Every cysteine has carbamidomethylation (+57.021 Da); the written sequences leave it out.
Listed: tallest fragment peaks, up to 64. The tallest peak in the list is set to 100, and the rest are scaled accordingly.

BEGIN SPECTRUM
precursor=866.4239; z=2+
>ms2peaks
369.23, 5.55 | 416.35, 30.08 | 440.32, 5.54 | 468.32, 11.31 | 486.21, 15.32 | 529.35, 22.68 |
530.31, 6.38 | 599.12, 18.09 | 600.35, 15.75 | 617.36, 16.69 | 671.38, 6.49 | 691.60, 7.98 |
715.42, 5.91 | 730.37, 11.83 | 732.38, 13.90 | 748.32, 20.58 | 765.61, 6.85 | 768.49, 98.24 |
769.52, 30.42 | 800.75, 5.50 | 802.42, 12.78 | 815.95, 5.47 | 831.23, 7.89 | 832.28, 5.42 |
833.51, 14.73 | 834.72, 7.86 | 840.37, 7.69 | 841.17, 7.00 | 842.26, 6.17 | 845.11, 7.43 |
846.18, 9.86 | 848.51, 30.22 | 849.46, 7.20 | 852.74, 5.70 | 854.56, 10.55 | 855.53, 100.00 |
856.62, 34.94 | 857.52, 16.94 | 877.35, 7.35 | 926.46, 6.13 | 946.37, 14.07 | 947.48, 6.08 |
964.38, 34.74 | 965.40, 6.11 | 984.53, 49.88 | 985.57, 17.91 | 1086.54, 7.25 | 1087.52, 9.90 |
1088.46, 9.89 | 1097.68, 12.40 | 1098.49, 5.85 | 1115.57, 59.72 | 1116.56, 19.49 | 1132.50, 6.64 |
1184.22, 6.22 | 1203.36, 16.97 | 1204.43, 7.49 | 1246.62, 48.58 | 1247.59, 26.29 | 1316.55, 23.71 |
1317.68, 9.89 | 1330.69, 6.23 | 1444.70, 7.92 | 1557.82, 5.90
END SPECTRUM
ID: EAADVMMESPAAIQLR
Chance of being right: 99%
Mods: none
Elemental formula: C72H122N20O25S2
Backbone bonds with an ion: 11 of 15
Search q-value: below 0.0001
Marked peaks: 369.23 [b(4)-H2O], 416.35 [y(3)], 468.32 [b(5)-H2O], 486.21 [b(5)], 529.35 [y(4)], 530.31 [y(4) M+1], 599.12 [b(6)-H2O], 600.35 [y(5)], 617.36 [b(6)], 671.38 [y(6)], 730.37 [b(7)-H2O], 748.32 [b(7)], 768.49 [y(7)], 769.52 [y(7) M+1], 855.53 [y(8)], 856.62 [y(8) M+1], 877.35 [b(8)], 946.37 [b(9)-H2O], 947.48 [b(9)-H2O M+1], 964.38 [b(9)], 965.40 [b(9) M+1], 984.53 [y(9)], 985.57 [y(9) M+1], 1115.57 [y(10)], 1116.56 [y(10) M+1], 1132.50 [b(11)], 1203.36 [b(12)], 1204.43 [b(12) M+1], 1246.62 [y(11)], 1247.59 [y(11) M+1], 1316.55 [b(13)], 1317.68 [b(13) M+1], 1444.70 [b(14)], 1557.82 [b(15)]

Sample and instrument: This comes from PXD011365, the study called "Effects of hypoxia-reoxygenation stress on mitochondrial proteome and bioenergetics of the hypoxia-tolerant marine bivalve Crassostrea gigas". The analysed material came from Magallana gigas. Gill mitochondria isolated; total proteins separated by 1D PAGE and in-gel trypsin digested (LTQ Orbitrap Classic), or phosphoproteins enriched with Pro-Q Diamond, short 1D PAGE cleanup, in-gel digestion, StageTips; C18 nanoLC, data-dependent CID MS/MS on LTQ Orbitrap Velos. The sample: material: gill mitochondria; extract: phosphoprotein-enriched mitochondrial proteins. Enzymatic digestion was performed using trypsin. MS2 resolution: low (0.5 m/z tolerance).